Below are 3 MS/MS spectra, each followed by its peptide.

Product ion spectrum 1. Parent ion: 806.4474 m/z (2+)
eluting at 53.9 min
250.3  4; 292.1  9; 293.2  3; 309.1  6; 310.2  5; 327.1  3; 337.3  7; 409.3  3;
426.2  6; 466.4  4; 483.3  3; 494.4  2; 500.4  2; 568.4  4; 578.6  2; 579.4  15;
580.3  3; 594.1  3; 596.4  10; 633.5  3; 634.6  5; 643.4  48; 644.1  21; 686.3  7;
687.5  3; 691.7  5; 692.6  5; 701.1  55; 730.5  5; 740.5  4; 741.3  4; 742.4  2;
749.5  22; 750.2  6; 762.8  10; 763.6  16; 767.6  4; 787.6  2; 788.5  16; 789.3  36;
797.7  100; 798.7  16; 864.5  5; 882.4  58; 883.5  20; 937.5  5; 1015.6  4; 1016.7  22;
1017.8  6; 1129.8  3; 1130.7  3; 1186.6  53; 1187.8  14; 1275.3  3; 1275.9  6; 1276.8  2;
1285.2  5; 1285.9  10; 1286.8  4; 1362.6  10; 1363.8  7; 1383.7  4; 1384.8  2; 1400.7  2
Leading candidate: NPDVGLK[+6.0201]PVWYSPK[+6.0201] (99%)
Ions assigned: 797.7 prec-H2O++, 882.4 y7, 701.1 y12++, 1186.6 y10, 643.4 y11++, 1016.7 y8, 749.5 y13++, 883.5 y7 isotope, 579.4 b6-NH3, 1187.8 y10 isotope, 1362.6 b12, 596.4 b6, 1285.9 y11, 686.3 y5, 337.3 y3, 1363.8 b12 isotope, 309.1 b3-H2O, 1017.8 y8 isotope, 426.2 b4, 730.5 b7, 864.5 y7-H2O, 568.4 a6, 1286.8 y11 isotope, 250.3 y2, 1383.7 y12-NH3, 1129.8 y9, 409.3 b4-NH3, 327.1 b3, 580.3 b6-NH3 isotope, 687.5 y5 isotope, 500.4 y4, 1384.8 y12-NH3 isotope

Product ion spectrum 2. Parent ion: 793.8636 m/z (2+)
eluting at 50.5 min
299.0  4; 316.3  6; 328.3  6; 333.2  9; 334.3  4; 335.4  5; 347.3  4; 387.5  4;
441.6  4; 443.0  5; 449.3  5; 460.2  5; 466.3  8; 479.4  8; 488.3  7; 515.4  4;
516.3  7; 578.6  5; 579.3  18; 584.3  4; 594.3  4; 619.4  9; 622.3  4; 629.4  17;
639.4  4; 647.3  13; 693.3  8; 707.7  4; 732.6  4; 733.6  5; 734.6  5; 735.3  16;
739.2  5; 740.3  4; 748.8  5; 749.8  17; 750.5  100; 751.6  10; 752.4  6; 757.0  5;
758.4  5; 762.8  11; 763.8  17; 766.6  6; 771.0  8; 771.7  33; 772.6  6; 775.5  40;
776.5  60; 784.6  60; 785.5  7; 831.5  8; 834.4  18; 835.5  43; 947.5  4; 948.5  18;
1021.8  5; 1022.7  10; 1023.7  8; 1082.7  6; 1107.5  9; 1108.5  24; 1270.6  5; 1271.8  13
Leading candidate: NSNYC[+57.0215]LPSYTAYK[+6.0201] (99%)
Ions assigned: 784.6 prec-H2O++, 835.5 y7, 1108.5 y9, 948.5 y8, 735.3 b6-NH3, 1271.8 y10 or b11, 479.4 b4, 831.5 b7-H2O, 488.3 y4, 639.4 b5, 622.3 b5-NH3, 387.5 y3

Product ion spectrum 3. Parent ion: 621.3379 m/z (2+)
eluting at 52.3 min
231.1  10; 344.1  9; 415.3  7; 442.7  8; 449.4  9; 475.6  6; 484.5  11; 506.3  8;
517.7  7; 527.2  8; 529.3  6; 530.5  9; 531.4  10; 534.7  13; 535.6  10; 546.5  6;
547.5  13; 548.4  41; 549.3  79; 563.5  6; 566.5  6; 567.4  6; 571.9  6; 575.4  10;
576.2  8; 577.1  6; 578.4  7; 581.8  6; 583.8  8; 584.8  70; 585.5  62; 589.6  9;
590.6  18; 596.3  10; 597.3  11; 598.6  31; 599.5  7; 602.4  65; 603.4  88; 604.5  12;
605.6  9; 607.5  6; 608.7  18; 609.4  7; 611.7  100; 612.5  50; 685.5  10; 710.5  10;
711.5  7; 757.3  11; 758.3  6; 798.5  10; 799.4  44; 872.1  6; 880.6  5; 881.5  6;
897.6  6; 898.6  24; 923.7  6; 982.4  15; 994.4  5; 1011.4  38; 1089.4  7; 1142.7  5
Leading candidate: VMLVNSMNTVK[+6.0201] (99%)
Ions assigned: 612.5 prec-H2O++, 799.4 y7, 1011.4 y9, 598.6 y5, 898.6 y8, 757.3 b7-H2O, 231.1 b2, 685.5 y6, 344.1 b3, 506.3 y9++, 599.5 y5 isotope, 415.3 a4, 1089.4 b10, 571.9 y10++, 529.3 a5, 881.5 y8-NH3, 1142.7 y10, 880.6 y8-H2O, 994.4 y9-NH3

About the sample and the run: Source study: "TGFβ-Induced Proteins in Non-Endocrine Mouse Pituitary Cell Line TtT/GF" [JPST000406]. The analysed material came from Mus musculus. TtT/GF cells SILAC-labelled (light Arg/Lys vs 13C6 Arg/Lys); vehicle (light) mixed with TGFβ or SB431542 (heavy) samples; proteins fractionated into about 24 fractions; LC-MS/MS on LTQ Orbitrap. Cleavage enzyme: trypsin. The instrument used was LTQ Orbitrap. Fragment tolerance: 0.5 m/z.